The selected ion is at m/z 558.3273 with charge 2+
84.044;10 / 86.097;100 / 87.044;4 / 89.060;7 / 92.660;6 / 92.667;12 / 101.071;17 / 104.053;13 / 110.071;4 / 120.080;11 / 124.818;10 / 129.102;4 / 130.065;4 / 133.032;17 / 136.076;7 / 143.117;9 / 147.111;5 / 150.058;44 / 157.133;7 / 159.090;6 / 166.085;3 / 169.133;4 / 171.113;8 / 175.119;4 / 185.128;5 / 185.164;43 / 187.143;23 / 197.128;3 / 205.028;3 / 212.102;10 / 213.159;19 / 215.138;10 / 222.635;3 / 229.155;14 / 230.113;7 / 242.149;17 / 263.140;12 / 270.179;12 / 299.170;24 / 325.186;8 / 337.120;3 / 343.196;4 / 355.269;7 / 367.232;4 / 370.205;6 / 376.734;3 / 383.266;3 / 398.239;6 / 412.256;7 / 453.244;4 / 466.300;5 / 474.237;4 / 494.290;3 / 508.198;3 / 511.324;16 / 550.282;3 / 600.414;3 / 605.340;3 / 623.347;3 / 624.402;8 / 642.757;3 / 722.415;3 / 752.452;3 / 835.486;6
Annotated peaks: 84.044 [immonium Q-NH3], 86.097 [immonium L/I], 101.071 [immonium Q], 104.053 [immonium M], 143.117 [GI-CO internal], 150.058 [y1], 171.113 [GI internal], 185.164 [a2], 187.143 [TL-CO internal], 197.128 [TL-H2O internal], 212.102 [QT-H2O internal], 213.159 [b2], 215.138 [TL internal], 230.113 [QT internal], 242.149 [IQ internal], 263.140 [y2], 270.179 [b3], 299.170 [GIQ internal], 325.186 [IQT-H2O internal], 343.196 [IQT internal], 355.269 [a4], 370.205 [QIQ internal], 383.266 [b4], 398.239 [VGIQ internal], 412.256 [GIQI internal], 474.237 [y4-H2O], 494.290 [b5-NH3], 511.324 [b5], 605.340 [y5], 624.402 [b6], 752.452 [b7]
Proposed sequence: LVGIQIQTLM, probability 99%
Modified residues: none
Chemical formula: C50H90N12O14S
Calculated monoisotopic mass: 1114.6420 Da
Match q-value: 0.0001
From protein: Transcobalamin-1 (TCN1, P20061)
Location: 63-72
Observed mass: 1114.640 Da
Cleavage: one end was not made by the enzyme
Order taken from the database: L1-V2

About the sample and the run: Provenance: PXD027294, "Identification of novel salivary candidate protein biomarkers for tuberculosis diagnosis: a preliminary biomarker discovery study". Organism(s): Homo sapiens. Cleaved with trypsin. The fragmentation method was HCD, and the measurements were made on Q Exactive.